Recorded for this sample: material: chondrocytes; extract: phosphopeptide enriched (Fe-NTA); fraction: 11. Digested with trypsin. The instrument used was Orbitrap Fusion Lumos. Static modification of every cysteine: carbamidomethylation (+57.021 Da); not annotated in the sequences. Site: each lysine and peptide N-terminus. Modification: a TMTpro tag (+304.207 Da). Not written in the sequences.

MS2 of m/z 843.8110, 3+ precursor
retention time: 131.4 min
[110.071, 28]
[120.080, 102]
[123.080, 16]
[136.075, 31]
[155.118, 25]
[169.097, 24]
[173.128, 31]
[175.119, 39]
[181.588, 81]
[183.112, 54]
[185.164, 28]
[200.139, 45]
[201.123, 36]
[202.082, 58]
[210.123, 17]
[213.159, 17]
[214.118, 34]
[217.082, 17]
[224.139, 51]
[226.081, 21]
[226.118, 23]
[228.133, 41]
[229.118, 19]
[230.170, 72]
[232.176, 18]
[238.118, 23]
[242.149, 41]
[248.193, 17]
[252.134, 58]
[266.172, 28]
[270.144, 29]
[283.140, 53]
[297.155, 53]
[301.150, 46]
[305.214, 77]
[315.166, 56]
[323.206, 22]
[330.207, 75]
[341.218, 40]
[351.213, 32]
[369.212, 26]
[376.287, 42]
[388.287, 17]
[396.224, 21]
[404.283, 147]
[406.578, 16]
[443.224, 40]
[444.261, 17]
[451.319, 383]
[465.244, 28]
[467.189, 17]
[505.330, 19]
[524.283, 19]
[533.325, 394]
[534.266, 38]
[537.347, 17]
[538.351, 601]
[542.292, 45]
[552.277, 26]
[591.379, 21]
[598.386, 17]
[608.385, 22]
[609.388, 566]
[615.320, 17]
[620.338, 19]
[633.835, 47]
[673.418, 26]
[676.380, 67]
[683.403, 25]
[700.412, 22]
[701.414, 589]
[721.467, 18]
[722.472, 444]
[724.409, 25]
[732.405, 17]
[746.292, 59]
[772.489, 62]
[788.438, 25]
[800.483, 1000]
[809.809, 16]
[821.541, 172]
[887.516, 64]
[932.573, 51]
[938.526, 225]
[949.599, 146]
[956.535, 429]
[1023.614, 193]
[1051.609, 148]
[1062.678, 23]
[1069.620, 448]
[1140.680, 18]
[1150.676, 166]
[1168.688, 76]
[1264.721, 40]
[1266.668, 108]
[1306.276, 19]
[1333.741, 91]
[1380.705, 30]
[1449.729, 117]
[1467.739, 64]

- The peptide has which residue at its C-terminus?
  Residue: lysine (K).

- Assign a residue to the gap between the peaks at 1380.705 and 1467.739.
  It works out to 87.034, which fits serine (S) (residue mass 87.032).

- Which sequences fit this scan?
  {"VEPAVSS(ph)IVNSIQVLASK": "secure"}

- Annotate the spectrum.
  internal PA	169.097
internal SI-CO	173.128
internal SI-H2O	183.112
internal IV-CO	185.164
internal QV-CO	200.139
internal SI	201.123
internal NS	202.082
internal IV	213.159
internal VN	214.118
internal QV	228.133
internal IQ	242.149
internal VNS-H2O	283.140
internal NSI-H2O	297.155
internal VNS	301.150
intact tag	305.214
internal NSI	315.166
internal IQV	341.218
a1	376.287
b1	404.283
internal NSIQ	443.224
y1	451.319
internal VSS(ph)I	467.189
a2	505.330
b2	533.325
y2	538.351
y3-H2O	591.379
y3	609.388
a4	673.418
b4-H2O	683.403
b4	701.414
y4	722.472
a5	772.489
b5	800.483
y5	821.541
b6	887.516
y6-NH3	932.573
y6	949.599
b7-H3PO4	956.535
y7	1062.678
b8-H3PO4	1069.620
b9-H3PO4	1168.688
b9	1266.668
b10	1380.705
b11-H2O	1449.729
b11	1467.739

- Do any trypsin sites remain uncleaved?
  Zero.

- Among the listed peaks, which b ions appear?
  b1, b2, b4, b5, b6, b9, b10 and b11.

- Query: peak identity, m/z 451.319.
  You are looking at y1 at m/z 451.319, which corresponds to the last residue (K), charge 1+.

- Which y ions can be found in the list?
  y1, y2, y3, y4, y5, y6 and y7.